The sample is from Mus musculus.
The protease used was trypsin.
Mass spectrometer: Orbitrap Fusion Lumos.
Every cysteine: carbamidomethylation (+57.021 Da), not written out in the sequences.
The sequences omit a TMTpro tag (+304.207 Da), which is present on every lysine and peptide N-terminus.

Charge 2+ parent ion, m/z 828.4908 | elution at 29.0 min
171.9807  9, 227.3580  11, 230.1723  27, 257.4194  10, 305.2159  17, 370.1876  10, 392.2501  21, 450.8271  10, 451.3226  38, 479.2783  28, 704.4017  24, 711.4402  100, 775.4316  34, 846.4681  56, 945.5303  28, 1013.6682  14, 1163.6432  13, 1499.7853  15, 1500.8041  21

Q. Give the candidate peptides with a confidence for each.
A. SSPQAAVPYK - 0.99

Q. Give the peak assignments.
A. 711.4402 is y3; 846.4681 is b6; 451.3226 is y1; 775.4316 is b5; 479.2783 is b2; 945.5303 is b7; 704.4017 is b4; 392.2501 is b1; 305.2159 is whole tag

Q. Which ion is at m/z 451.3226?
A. Assignment for m/z 451.3226: y1, i.e. the last residue (K), charge 1+.

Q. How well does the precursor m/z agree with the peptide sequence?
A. The m/z should be 828.4843 in theory, so the error is +7.9 ppm.

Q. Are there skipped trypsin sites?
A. Missed sites: 0.

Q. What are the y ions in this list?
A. y1 and y3.